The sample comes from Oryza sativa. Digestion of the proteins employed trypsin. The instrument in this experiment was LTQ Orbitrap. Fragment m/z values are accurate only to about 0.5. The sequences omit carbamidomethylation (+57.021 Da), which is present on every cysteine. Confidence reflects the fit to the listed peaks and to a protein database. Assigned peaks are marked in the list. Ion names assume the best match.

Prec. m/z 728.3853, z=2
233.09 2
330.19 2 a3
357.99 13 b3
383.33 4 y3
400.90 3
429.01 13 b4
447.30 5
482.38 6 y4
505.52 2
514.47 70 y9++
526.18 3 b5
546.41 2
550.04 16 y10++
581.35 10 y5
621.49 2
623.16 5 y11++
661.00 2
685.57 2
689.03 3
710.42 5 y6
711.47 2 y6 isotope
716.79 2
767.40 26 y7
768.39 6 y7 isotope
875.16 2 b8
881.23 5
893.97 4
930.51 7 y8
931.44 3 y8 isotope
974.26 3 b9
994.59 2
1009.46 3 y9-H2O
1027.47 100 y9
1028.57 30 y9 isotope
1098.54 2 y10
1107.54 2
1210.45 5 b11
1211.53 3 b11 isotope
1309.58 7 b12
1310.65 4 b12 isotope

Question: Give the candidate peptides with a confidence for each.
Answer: [Gln->pyro-Glu]-QVFAPYGEVVHVK (99%)

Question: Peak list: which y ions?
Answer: y3, y4, y5, y6, y7, y8, y9, y10 and y11.